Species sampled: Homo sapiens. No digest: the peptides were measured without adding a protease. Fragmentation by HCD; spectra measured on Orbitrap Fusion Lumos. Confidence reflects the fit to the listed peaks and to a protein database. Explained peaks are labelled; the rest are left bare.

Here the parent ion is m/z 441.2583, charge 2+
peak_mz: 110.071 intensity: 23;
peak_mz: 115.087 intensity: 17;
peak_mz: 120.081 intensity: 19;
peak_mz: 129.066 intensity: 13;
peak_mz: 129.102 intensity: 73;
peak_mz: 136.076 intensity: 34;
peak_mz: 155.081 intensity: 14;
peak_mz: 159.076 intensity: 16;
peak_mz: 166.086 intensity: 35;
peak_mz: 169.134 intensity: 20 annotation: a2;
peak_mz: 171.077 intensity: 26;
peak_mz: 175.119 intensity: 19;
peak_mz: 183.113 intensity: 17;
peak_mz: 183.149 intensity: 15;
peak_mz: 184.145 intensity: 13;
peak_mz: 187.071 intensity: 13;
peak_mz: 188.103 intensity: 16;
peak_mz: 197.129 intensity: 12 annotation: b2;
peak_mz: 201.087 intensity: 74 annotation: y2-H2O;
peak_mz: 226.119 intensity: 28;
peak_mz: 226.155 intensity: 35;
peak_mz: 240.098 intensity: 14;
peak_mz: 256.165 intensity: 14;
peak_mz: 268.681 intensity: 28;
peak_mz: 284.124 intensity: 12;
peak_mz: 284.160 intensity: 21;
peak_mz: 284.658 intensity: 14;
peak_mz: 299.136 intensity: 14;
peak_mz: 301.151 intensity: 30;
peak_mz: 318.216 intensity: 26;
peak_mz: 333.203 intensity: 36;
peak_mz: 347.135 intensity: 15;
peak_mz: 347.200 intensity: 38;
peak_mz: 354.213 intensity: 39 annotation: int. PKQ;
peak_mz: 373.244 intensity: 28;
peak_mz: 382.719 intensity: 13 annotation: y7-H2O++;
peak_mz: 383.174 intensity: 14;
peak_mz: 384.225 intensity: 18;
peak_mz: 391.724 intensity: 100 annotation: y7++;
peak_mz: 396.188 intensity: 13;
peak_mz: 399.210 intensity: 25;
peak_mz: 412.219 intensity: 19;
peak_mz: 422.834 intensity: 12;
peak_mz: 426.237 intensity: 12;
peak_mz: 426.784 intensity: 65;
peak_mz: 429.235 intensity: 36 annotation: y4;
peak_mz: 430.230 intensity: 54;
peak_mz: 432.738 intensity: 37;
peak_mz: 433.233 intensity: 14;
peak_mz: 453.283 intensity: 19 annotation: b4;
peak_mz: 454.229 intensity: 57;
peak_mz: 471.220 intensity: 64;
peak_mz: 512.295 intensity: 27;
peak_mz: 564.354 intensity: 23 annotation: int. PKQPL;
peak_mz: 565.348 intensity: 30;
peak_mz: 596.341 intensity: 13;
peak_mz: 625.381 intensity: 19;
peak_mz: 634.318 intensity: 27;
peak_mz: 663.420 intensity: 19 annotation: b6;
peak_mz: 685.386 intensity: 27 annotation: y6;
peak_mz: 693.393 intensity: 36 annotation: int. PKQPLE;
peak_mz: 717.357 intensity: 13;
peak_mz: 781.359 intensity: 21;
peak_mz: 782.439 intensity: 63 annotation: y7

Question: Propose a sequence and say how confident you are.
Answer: VPKQPLEA (0.98)

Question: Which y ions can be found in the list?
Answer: y4, y6 and y7.